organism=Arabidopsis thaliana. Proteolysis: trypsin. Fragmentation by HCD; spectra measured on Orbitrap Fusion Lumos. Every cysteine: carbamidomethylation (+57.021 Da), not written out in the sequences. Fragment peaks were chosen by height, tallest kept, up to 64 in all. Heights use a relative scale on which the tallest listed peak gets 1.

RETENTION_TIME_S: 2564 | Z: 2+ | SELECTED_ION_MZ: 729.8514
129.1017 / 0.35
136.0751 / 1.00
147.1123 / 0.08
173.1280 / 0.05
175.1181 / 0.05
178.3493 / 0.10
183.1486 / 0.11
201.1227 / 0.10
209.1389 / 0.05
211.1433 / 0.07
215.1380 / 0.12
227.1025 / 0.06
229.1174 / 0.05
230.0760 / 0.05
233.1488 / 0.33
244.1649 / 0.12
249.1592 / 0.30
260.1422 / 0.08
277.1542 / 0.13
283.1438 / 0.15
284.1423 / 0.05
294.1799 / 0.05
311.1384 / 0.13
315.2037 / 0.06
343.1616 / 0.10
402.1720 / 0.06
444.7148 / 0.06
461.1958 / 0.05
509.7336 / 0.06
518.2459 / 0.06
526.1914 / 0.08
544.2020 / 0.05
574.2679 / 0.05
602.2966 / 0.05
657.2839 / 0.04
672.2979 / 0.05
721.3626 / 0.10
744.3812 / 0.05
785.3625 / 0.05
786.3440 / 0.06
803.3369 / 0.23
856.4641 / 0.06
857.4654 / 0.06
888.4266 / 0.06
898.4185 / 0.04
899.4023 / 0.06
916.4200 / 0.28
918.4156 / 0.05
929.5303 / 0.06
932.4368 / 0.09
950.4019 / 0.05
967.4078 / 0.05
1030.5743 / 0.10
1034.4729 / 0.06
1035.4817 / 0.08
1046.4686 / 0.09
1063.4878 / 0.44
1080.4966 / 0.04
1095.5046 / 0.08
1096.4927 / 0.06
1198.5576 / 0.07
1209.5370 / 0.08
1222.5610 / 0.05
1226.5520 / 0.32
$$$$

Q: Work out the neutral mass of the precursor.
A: 1457.688 Da, where the mass equals 2 times (m/z − 1.00728).

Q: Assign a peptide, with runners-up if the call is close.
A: MKEGQNDIFYIT, probable

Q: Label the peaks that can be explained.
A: Y immonium at 136.08, DI-28 internal at 201.12, y2-18 at 215.14, DI internal at 229.12, ND internal at 230.08, y2 at 233.15, YI-28 internal at 249.16, b2 at 260.14, YI internal at 277.15, FY-28 internal at 283.14, FY internal at 311.14, NDI internal at 343.16, b7^2 at 402.17, b5 at 574.27, b7 at 803.34, a8 at 888.43, b8 at 916.42, b9-17 at 1046.47, b9 at 1063.49, a10 at 1198.56, b10 at 1226.55